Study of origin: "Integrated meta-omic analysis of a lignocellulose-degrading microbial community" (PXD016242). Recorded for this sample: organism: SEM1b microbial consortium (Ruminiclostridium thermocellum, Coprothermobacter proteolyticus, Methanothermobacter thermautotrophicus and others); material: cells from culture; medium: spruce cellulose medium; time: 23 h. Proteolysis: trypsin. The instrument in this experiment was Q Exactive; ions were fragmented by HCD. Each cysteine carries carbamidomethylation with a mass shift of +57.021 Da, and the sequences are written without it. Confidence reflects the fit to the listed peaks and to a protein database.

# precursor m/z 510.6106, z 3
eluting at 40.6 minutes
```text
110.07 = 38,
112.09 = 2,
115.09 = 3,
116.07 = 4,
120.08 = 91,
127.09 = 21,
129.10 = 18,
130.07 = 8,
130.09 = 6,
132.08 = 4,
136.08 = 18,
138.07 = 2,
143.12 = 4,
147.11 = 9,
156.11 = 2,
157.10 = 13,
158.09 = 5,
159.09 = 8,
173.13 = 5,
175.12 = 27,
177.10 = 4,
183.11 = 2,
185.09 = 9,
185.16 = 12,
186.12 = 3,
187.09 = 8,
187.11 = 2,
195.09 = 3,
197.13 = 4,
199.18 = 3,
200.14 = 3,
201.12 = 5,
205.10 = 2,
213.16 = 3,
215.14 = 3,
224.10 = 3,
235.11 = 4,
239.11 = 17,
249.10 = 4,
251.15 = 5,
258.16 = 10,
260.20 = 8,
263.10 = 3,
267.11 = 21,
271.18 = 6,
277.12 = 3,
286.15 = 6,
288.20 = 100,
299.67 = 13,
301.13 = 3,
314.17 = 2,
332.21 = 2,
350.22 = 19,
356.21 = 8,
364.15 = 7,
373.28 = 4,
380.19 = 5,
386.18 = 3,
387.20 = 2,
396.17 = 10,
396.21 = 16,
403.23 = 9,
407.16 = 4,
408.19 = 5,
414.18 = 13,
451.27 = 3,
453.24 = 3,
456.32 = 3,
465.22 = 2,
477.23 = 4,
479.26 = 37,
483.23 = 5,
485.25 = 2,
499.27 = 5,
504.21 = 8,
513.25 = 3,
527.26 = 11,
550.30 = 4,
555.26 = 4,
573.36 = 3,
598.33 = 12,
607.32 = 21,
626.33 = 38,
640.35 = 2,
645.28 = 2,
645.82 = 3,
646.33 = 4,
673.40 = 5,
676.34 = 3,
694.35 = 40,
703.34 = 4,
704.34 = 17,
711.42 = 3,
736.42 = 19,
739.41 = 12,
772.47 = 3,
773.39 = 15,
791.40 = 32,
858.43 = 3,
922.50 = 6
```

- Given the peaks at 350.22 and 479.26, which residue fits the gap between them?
  They sit 129.04 apart, and that matches glutamate (E) (residue mass 129.04).

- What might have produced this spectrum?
  VIHEFIPSGFDIR (confidence 0.99)

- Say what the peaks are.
  110.07: imm. H
112.09: imm. R-NH3
120.08: imm. F
157.10: internal-PS-CO
158.09: y1-NH3
175.12: y1
177.10: internal-GF-CO
185.09: internal-PS
185.16: a2
205.10: internal-GF
213.16: b2
235.11: internal-FD-CO
239.11: internal-HE-CO
249.10: internal-HE-H2O
251.15: internal-IH
263.10: internal-FD
267.11: internal-HE
271.18: y2-NH3
277.12: internal-EF
288.20: y2
332.21: b3-H2O
350.22: b3
380.19: internal-IHE
387.20: y7-H2O^2+
396.17: internal-HEF-H2O
396.21: y7^2+
403.23: y3
407.16: internal-SGFD
414.18: internal-HEF
451.27: a4
453.24: b8-H2O^2+
479.26: b4
504.21: internal-PSGFD
527.26: internal-IHEF
550.30: y4
598.33: a5
607.32: y5
626.33: b5
676.34: y6-H2O
694.35: y6
711.42: a6
739.41: b6
773.39: y7-H2O
791.40: y7

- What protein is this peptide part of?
  3'-phosphate/5'-hydroxy nucleic acid ligase (Cthe_0250, A3DC10, Acetivibrio thermocellus), residues 95 to 107.

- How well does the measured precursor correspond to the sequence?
  Since the calculated m/z is 510.6085, the error works out to +4.0 ppm.